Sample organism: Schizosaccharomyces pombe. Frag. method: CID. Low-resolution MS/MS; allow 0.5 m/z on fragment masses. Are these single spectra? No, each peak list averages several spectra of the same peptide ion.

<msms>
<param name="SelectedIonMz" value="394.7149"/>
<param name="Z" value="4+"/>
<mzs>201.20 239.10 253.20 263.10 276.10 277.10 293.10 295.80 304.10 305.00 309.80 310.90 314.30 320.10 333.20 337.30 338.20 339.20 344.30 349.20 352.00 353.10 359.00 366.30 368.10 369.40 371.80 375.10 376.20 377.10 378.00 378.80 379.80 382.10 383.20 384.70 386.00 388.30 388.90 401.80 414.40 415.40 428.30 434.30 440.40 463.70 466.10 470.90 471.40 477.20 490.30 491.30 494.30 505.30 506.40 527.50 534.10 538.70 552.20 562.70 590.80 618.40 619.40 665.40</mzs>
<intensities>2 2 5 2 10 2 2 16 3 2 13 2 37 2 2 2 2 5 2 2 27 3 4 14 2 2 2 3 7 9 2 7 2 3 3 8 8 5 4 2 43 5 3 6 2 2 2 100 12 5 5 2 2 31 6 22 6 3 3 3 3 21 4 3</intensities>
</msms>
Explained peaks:
ion	m/z
y2	276.10
y4	490.30
y7++	414.40
y8++	470.90
y9++	527.50
y9+++	352.00
b5-H2O	505.30
b6-H2O	618.40
b7-H2O++	366.30
y8+++ or y5++	314.30
b5-H2O iso1	506.40
Best match: EKPPAILAEHVDEK 99%
Molecular formula: C70H114N18O23
Calculated monoisotopic mass: 1574.8304 Da
Backbone bonds with an ion: 5 of 13
Organism: Schizosaccharomyces pombe